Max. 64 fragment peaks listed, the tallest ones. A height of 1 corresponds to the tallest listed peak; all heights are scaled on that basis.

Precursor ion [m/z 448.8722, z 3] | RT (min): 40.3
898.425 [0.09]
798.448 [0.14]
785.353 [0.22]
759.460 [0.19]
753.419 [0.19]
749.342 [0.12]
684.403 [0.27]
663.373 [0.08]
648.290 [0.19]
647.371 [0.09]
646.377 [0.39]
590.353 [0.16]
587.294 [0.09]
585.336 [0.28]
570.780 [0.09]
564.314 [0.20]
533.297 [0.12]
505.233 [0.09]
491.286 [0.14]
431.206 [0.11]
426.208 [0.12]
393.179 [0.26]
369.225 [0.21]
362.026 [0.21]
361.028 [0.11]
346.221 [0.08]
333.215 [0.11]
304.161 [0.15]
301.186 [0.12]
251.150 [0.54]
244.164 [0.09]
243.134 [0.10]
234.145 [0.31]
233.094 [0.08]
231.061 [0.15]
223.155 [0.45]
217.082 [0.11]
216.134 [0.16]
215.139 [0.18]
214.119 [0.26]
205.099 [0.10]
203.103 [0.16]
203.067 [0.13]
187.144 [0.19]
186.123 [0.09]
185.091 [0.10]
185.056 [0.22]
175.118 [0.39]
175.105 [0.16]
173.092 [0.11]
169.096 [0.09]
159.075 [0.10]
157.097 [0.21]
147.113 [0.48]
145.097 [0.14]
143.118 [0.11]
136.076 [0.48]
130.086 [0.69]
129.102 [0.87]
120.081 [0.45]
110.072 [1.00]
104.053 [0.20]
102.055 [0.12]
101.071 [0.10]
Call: DDETMYVESKK
Chance of being right: 0.98
Mods: none | Mass error: +2.4 ppm | Protein: Actin-related protein 2/3 complex subunit 2 (ARPC2, O15144)
Assigned peaks: {"y1": 147.113, "y4": 491.286, "y5": 590.353, "y6": 753.419, "b2": 231.061, "y1-H2O": 129.102, "y1-NH3": 130.086, "a2": 203.067, "immonium E": 102.055, "immonium M": 104.053, "immonium Y": 136.076}
Likely interfering peptide: HLLAEVSK, 2+, precursor 448.76. Ions: y2 234.145, b2 251.150, y3 333.215, y5 533.297, b5 564.314, y6 646.377, y7 759.460

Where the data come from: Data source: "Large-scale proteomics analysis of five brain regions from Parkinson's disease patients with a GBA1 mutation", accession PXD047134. The sample comes from Homo sapiens. Experimental condition: material: brain tissue; clinical group: idiopathic Parkinson's disease. Peptides were produced with trypsin as the protease. Mass spectrometer: Q Exactive HF. Fragmentation method: HCD.